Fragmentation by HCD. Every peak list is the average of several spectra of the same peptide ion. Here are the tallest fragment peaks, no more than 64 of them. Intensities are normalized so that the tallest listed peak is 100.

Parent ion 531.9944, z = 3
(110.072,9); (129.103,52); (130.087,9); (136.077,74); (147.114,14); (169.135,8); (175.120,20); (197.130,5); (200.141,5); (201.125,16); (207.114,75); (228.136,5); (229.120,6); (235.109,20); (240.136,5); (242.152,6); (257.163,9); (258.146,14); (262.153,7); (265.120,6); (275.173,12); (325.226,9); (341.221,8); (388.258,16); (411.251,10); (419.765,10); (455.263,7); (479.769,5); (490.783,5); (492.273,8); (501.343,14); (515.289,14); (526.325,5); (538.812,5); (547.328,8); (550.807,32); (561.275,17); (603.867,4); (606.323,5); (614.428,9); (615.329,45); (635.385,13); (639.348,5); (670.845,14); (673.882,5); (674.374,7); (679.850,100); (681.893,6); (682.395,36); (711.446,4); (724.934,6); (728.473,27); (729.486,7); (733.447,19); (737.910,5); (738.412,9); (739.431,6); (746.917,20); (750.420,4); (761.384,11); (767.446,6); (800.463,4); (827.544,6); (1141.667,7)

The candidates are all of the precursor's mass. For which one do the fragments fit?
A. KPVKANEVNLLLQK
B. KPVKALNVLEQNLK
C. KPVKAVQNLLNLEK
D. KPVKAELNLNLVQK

A fits best. Per candidate, the matched b and y ions number 15 for A, 5 for B, 5 for C and 6 for D.

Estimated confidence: secure, 99%
Ions assigned: 129.103 y1-H2O, 130.087 y1-NH3, 147.114 y1, 257.163 y2-H2O, 258.146 y2-NH3, 275.173 y2, 325.226 b3, 341.221 int. NLL, 388.258 y3, 490.783 b9^2, 501.343 y4, 526.325 parent-NH3^3, 538.812 b10-NH3^2, 547.328 b10^2, 603.867 b11^2, 614.428 y5, 635.385 y11^2, 639.348 int. PVKANE, 711.446 y6-NH3, 724.934 y13-NH3^2, 728.473 y6, 729.486 y6+i, 733.447 y13^2, 750.420 b7-NH3, 767.446 b7, 827.544 y7, 1141.667 y10